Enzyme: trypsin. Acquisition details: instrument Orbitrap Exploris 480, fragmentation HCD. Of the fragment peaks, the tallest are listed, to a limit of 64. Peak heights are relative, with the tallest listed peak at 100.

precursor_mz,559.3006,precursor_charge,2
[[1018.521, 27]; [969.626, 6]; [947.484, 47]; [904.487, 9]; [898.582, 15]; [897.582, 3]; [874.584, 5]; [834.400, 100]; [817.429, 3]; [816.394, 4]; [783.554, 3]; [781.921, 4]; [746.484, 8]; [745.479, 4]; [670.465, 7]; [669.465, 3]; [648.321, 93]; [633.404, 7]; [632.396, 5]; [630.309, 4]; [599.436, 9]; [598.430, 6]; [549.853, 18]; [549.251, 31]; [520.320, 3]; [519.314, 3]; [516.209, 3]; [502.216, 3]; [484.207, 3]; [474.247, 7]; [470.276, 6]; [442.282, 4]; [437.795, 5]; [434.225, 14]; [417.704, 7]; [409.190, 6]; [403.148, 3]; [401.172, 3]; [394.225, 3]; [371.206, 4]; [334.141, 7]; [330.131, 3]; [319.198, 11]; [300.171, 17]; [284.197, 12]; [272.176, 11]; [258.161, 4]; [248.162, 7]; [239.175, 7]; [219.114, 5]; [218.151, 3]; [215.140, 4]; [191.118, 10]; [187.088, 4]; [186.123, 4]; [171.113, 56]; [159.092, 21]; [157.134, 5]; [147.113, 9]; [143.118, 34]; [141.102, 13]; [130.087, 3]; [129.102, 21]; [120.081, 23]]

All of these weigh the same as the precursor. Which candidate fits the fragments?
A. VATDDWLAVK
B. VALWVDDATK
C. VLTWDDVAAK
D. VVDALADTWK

B
How many b and y ions match? 6 for A, 14 for B, 3 for C and 2 for D.

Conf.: 99%
Interpreted peaks: y1-H2O at 129.10, y1-NH3 at 130.09, a2 at 143.12, y1 at 147.11, imm W at 159.09, b2 at 171.11, y2 at 248.16, internal-LW-CO at 272.18, b3 at 284.20, internal-LW at 300.17, y3 at 319.20, internal-VDD at 330.13, internal-ALW at 371.21, internal-DDAT at 403.15, y7-NH3(2+) at 409.19, y7(2+) at 417.70, y4 at 434.23, a4 at 442.28, b4 at 470.28, y8(2+) at 474.25, internal-WVDD at 516.21, y5 at 549.25, y6-H2O at 630.31, y6 at 648.32, y7-H2O at 816.39, y7 at 834.40, y8 at 947.48, y9 at 1018.52